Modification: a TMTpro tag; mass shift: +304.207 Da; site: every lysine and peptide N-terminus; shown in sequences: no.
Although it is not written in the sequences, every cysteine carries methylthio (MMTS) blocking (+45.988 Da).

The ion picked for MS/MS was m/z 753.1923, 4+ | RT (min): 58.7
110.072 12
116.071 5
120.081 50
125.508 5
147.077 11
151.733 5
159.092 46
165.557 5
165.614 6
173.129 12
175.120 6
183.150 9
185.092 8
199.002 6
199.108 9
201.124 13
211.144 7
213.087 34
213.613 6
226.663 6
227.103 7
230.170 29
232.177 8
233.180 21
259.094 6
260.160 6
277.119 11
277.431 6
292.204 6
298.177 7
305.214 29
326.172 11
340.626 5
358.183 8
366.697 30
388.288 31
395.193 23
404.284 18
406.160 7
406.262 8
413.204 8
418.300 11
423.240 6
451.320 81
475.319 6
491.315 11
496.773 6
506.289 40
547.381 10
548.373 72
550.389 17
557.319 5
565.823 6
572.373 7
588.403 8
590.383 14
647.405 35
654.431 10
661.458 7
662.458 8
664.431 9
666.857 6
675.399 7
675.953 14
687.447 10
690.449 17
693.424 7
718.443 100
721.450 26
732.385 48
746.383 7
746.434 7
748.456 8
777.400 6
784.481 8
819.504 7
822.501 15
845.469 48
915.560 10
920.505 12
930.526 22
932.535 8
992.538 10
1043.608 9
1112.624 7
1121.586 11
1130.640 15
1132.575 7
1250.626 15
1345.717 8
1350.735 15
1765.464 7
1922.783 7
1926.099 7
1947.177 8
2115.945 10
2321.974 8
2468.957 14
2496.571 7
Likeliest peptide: VSVGAPDLSLEASEGSIKLPK
Confidence in the match: confident, 99%
Not ruled out: nothing close
Calculated mass: 3008.7579 Da | Mass error: -5.9 ppm | Backbone bonds with an ion: 14 of 20 | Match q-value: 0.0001 | Protein match: Neuroblast differentiation-associated protein AHNAK (AHNAK, Q09666) | Protein positions: 5385-5405 | Protein's organism: Homo sapiens
Fragment annotation: 305.214 (whole tag), 326.172 (int PDL), 404.284 (b1), 413.204 (int PDLS), 451.320 (y1), 491.315 (b2), 547.381 (y4^2+), 548.373 (y2), 572.373 (b3-H2O), 590.383 (b3), 647.405 (b4), 661.458 (y3), 675.953 (y7^2+), 690.449 (a5), 718.443 (b5), 819.504 (y10^2+), 930.526 (b7), 1043.608 (b8), 1112.624 (b9-H2O), 1130.640 (b9)

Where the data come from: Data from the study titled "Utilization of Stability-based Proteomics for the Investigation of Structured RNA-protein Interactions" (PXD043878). Source species: Homo sapiens. Conditions of this sample: strain: LNCaP; material: nuclear lysate. The proteins were cleaved with trypsin. How were the spectra acquired? On Orbitrap Exploris 480, using HCD.